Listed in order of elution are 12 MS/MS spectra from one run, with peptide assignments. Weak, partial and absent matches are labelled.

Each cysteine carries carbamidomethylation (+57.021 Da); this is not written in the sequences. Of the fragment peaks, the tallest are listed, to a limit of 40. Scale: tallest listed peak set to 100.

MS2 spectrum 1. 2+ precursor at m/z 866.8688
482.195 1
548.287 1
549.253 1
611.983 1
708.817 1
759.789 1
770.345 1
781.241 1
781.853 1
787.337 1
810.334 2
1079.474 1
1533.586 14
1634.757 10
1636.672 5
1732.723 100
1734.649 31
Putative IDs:
1) AKPPSSS(+79.97)STCTDSATR: less likely
2) AKPPSSSS(+79.97)TCTDSATR: less likely
3) AKPPSS(+79.97)SSTCTDSATR: less likely
4) AKPPS(+79.97)SSSTCTDSATR: less likely
Positional isomers that this scan does not fully resolve.
Observed mass: 1731.723 Da
Labelled peaks, taking the likeliest candidate:
parent 1732.72
y14 1533.59
y7 810.33
y5 549.25

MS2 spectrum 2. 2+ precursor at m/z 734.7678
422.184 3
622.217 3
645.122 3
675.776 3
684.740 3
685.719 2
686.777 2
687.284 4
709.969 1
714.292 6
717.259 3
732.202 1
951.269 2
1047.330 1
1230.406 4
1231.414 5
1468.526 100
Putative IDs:
1) THGSEY(+79.97)YECSR: more likely than not
2) THGS(+79.97)EYYECSR: less likely
Positional isomers that this scan does not fully resolve.
Observed mass: 1467.521 Da
Labelled peaks, taking the likeliest candidate:
parent 1468.53
y5 714.29
y9 isotope 1231.41
y9 1230.41
y3 422.18
b8 1047.33

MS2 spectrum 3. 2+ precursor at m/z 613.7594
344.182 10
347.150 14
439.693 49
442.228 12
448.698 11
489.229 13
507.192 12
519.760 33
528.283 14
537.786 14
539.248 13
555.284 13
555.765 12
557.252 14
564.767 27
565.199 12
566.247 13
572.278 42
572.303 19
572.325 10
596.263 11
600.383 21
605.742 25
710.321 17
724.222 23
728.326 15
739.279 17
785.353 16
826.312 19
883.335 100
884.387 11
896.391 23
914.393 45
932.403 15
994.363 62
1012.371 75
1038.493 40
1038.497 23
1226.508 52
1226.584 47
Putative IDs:
1) TIEGSS(+79.97)PADNR: almost certain
Precursor error: +5.4 ppm
Observed mass: 1225.504 Da
Labelled peaks:
y8 883.34
y9 1012.37
y9-H2O 994.36
parent 1226.51
y9-H3PO4 914.39
y5 572.28
parent-H3PO4^2+ 564.77
y7 826.31
y6 739.28
y8-H3PO4 785.35
y7-H3PO4 728.33
b6-H3PO4 557.25
b3 344.18

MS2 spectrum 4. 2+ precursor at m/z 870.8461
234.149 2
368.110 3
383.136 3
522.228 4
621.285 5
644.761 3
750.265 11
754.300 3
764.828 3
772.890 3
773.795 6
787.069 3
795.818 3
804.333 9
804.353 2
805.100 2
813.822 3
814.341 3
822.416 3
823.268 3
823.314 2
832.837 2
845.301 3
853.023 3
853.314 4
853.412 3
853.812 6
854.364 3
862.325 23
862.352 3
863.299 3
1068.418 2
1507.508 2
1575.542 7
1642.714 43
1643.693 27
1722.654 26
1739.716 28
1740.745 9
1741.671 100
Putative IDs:
1) KSS(+79.97)PSTGS(+79.97)LDSGNESK: less likely
2) KS(+79.97)SPSTGS(+79.97)LDSGNESK: less likely
3) KSS(+79.97)PS(+79.97)TGSLDSGNESK: less likely
4) KSS(+79.97)PST(+79.97)GSLDSGNESK: less likely
Positional isomers that this scan does not fully resolve.
Observed mass: 1739.678 Da
Labelled peaks, taking the likeliest candidate:
parent-NH3^2+ 862.33
y6 621.29
b3 383.14
b14 1507.51
y2 234.15

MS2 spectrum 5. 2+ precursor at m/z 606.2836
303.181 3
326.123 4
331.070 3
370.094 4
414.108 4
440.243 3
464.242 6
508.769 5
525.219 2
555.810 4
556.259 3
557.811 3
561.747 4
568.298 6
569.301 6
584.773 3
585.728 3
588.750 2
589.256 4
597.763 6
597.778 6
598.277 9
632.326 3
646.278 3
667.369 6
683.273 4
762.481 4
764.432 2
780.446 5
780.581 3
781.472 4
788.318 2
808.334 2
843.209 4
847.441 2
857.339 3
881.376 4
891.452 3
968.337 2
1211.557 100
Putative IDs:
1) TSY(+79.97)LVQHQR: more likely than not
2) T(+79.97)SYLVQHQR: less likely
3) TS(+79.97)YLVQHQR: less likely
Positional isomers that this scan does not fully resolve.
Observed mass: 1210.553 Da
Labelled peaks, taking the likeliest candidate:
y5 667.37
parent-NH3^2+ 597.76
y4 568.30
y6 780.45
b3-H2O 414.11
y3 440.24
y2 303.18

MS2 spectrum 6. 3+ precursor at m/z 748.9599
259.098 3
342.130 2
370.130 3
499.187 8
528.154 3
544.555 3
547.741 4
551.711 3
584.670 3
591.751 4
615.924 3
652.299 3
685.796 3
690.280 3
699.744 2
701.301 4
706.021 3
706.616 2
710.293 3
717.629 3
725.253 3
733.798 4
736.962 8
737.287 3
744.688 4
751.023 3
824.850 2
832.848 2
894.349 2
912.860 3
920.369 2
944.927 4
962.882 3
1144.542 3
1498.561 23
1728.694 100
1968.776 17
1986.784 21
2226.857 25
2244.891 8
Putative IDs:
1) EEEEPM(+15.99)DTSSVTHTEHY(+79.97)K: about even
Observed mass: 2243.858 Da
Labelled peaks:
y14 1728.69
y16 1986.78
y16-H2O 1968.78
y8^2+ 547.74
y12-H2O^2+ 733.80
b3-H2O 370.13
y6 894.35
y15-H2O^2+ 920.37

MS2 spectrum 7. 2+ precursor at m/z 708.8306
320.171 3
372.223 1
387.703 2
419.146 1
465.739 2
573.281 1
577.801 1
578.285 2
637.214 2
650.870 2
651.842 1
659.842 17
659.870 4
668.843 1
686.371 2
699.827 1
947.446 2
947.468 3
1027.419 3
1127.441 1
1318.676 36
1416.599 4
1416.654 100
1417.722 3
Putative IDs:
1) RYPSS(+79.97)ISSSPQK: less likely
2) RYPS(+79.97)SISSSPQK: less likely
3) RYPSSIS(+79.97)SSPQK: less likely
4) RYPSSISSS(+79.97)PQK: less likely
Positional isomers that this scan does not fully resolve.
Observed mass: 1415.647 Da
Labelled peaks, taking the likeliest candidate:
parent 1416.65
parent-H3PO4^2+ 659.84
b9-H2O 1027.42
b2 320.17
b9-H3PO4 947.47
b6-H3PO4 686.37
b5-H3PO4 573.28
y3 372.22
parent-H2O^2+ 699.83

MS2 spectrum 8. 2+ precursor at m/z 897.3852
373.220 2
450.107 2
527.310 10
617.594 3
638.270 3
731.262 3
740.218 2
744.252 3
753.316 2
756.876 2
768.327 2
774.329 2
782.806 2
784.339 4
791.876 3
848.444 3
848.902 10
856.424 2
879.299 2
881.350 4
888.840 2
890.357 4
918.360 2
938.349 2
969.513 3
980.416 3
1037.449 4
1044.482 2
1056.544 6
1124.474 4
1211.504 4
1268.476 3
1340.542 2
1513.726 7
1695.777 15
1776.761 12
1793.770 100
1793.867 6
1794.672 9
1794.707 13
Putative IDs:
1) NS(+79.97)PNNMSLSNQPGTPR: highly likely
Precursor error: -0.3 ppm
Observed mass: 1792.756 Da
Labelled peaks:
parent 1793.77
y10 1056.54
y9 969.51
b8 938.35
y8 856.42
y14^2+ 756.88
y3 373.22

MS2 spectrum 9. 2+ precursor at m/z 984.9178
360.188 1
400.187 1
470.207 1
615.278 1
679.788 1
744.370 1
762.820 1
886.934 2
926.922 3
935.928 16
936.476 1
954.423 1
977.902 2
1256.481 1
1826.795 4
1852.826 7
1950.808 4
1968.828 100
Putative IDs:
1) DLDTS(+79.97)DRKEDVLSTS(+79.97)K: less likely
2) DLDTS(+79.97)DRKEDVLS(+79.97)TSK: less likely
3) DLDTS(+79.97)DRKEDVLST(+79.97)SK: less likely
Positional isomers that this scan does not fully resolve.
Observed mass: 1967.821 Da
Labelled peaks, taking the likeliest candidate:
parent 1968.83
parent-H3PO4^2+ 935.93
y5 615.28
y12^2+ 762.82

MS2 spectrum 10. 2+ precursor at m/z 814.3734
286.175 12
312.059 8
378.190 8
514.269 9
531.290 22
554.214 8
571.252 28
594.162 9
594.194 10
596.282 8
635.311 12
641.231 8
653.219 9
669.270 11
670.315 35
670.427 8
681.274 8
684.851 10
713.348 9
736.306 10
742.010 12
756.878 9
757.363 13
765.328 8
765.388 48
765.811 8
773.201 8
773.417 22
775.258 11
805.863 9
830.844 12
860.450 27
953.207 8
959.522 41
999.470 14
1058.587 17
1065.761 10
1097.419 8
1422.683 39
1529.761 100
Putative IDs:
1) S(+79.97)GSNGSVVSLEQQQK: about even
2) SGS(+79.97)NGSVVSLEQQQK: less likely
3) SGSNGS(+79.97)VVSLEQQQK: less likely
Positional isomers that this scan does not fully resolve.
Observed mass: 1626.732 Da
Labelled peaks, taking the likeliest candidate:
parent-H3PO4^2+ 765.39
y8 959.52
b8-H3PO4 670.32
b7-H3PO4 571.25
y7 860.45
y4 531.29
y6 773.42
y9 1058.59
b11-H3PO4 999.47
int(SVV) 286.18
parent-NH3^2+ 805.86
b3 312.06

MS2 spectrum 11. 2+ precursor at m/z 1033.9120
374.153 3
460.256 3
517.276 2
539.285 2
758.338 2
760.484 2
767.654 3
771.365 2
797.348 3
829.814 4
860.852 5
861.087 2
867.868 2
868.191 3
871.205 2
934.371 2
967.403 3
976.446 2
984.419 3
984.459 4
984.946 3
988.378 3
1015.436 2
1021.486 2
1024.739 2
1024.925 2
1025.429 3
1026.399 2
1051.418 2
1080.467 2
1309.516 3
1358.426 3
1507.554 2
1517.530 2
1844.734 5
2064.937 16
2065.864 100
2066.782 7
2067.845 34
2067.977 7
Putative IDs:
1) VNCYGQEVESMET(+79.97)PESK: less likely
2) VNCYGQEVESMETPES(+79.97)K: less likely
3) VNCYGQEVES(+79.97)METPESK: less likely
Positional isomers that this scan does not fully resolve.
Observed mass: 2065.809 Da
Labelled peaks, taking the likeliest candidate:
b3 374.15
y8 988.38

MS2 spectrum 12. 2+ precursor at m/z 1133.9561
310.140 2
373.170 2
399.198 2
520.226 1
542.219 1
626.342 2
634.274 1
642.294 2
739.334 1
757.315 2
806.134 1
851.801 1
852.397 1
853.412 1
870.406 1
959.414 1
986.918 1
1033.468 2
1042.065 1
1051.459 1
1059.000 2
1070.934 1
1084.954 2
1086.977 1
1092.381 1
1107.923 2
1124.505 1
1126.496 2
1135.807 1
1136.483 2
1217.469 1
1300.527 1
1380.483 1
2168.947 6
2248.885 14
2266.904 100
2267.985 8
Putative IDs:
1) QPFADQSLYTADS(+79.97)ENEEDK: less likely
2) QPFADQSLY(+79.97)TADSENEEDK: less likely
3) QPFADQSLYT(+79.97)ADSENEEDK: less likely
Positional isomers that this scan does not fully resolve.
Observed mass: 2265.898 Da
Labelled peaks, taking the likeliest candidate:
parent 2266.90
b9-NH3 1033.47
y3-H2O 373.17
b7-NH3 757.32
parent-H3PO4^2+ 1084.95
y5 634.27
b5-NH3 542.22
y11 1380.48
b8-NH3 870.41
y4 520.23

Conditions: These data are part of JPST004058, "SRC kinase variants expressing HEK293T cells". The sample comes from Homo sapiens. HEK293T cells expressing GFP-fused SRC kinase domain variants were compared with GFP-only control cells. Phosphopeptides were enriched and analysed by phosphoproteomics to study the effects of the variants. The protein sample was treated with trypsin for digestion.